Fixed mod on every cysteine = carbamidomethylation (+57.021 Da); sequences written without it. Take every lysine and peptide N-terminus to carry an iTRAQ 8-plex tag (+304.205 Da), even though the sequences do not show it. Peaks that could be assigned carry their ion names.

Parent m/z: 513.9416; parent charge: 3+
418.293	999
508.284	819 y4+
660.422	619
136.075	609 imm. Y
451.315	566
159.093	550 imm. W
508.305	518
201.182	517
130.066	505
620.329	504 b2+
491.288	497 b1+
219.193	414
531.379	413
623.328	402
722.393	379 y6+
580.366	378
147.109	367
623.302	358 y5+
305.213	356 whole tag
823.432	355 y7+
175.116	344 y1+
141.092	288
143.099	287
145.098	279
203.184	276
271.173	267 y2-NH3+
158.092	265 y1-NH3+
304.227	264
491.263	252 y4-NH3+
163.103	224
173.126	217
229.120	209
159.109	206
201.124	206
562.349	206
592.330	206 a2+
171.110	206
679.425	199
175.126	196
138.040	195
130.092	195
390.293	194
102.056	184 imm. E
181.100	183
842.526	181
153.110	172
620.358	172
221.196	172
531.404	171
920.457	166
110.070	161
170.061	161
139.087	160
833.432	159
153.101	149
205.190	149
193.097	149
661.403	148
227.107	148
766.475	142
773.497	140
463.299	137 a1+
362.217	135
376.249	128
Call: WEPTVDGYLR (confidence 99%)
Molecular formula: C64[13C]7H106N17[15N]O20 | Precursor mass error: -0.4 ppm | Share of listed intensity explained: 32% | Bond coverage: 7 of 9 | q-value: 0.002 | Protein: heme oxygenase (biliverdin-producing) (Ahy_A04g020992, A0A445DIZ5) | Location: 107-116

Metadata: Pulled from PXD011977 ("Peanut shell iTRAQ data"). The specimen is from Arachis hypogaea. Sample conditions: run type: fraction series; material: shell; extract: high-pH reversed-phase peptide fraction; itraq channels: mixed treatment conditions. The sample was digested using trypsin. These spectra were measured on TripleTOF 5600.